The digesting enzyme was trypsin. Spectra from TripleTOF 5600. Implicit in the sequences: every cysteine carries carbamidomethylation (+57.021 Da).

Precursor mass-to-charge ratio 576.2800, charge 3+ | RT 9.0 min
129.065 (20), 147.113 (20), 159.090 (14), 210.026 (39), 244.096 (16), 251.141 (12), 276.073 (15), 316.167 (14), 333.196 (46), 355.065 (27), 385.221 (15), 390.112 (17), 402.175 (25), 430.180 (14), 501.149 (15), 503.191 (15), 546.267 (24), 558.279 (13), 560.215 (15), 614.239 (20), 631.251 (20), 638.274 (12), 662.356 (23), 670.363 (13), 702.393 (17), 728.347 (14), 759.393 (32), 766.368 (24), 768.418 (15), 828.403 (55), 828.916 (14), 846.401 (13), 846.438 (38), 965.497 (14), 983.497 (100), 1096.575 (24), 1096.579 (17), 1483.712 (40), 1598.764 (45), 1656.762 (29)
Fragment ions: 147.113 -> y1; 759.393 -> y8; 846.438 -> y9; 983.497 -> y10; 1096.575 -> y11; 662.356 -> y13^2; 1483.712 -> y14; 1598.764 -> y15; 828.403 -> y16^2; 129.065 -> b2; 244.096 -> b3; 631.251 -> b6; 965.497 -> y10-18; 501.149 -> b5-17; 503.191 -> int DCNL
Peptide: AGDCNLIHSGAGENLAK
Conf.: 99%
Mods: only the fixed ones
Formula: C70H115N23O26S
Calculated mass: 1725.8104 Da
Precursor error: +4.5 ppm
Cleavages seen: 9 of 16
Observed mass: 1725.818 Da
Stretches of unproven order: N5-L6, G10-A16